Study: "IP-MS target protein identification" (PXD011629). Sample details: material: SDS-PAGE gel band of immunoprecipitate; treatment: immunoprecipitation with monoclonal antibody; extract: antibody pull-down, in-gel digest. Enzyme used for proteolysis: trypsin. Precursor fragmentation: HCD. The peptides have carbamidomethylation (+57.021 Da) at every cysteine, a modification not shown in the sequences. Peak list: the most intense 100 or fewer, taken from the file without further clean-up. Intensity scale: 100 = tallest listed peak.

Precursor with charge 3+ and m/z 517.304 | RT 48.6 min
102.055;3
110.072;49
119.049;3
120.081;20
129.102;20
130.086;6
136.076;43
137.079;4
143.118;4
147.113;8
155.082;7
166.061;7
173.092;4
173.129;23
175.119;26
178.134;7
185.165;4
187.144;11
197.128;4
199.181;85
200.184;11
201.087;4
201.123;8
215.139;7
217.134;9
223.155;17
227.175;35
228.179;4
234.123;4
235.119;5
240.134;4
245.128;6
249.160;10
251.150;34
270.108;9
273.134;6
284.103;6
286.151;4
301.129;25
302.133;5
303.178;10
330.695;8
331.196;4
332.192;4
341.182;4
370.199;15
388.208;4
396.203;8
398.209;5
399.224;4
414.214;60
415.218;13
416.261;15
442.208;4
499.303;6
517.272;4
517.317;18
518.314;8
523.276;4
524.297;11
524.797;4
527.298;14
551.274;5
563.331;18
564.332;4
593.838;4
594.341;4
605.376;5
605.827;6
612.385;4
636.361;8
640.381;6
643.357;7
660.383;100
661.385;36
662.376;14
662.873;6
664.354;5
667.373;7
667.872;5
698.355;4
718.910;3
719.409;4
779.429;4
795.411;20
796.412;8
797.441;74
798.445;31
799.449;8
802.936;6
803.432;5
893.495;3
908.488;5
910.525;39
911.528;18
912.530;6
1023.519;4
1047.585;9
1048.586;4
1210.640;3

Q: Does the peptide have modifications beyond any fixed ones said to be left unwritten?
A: No, nothing to report.

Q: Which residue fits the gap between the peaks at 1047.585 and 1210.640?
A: Gap of 163.055 observed, consistent with residue mass 163.063 for tyrosine (Y).

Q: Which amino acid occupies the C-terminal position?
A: R, that is, arginine.

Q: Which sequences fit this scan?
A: LLLYHLHPFLQR, 99%

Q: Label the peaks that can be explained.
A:
| m/z | ion |
|---|---|
| 175.119 | y1 |
| 303.178 | y2 |
| 416.261 | y3 |
| 563.331 | y4 |
| 660.383 | y5 |
| 330.695 | y5++ |
| 797.441 | y6 |
| 399.224 | y6++ |
| 910.525 | y7 |
| 1047.585 | y8 |
| 524.297 | y8++ |
| 1210.640 | y9 |
| 605.827 | y9++ |
| 718.910 | y11++ |
| 227.175 | b2 |
| 640.381 | b5 |
| 286.151 | y2-NH3 |
| 643.357 | y5-NH3 |
| 893.495 | y7-NH3 |
| 199.181 | a2 |
| 612.385 | a5 |
| 217.134 | int PF-CO |
| 223.155 | int HL-CO |
| 235.119 | int HP |
| 245.128 | int PF |
| 251.150 | int HL |
| 273.134 | int YH-CO |
| 301.129 | int YH |
| 388.208 | int HLH |
| 414.214 | int LYH |
| 527.298 | int LLYH |
| 551.274 | int YHLH |
| 110.072 | imm H |
| 120.081 | imm F |
| 136.076 | imm Y |
| 137.079 | imm Y isotope |
| 200.184 | a2 isotope |
| 228.179 | b2 isotope |
| 302.133 | int YH isotope |
| 331.196 | y5++ isotope |
| 415.218 | int LYH isotope |
| 524.797 | y8++ isotope |
| 564.332 | y4 isotope |
| 661.385 | y5 isotope |
| 719.409 | y11++ isotope |
| 798.445 | y6 isotope |
| 799.449 | y6 2nd isotope |
| 911.528 | y7 isotope |
| 912.530 | y7 2nd isotope |
| 1048.586 | y8 isotope |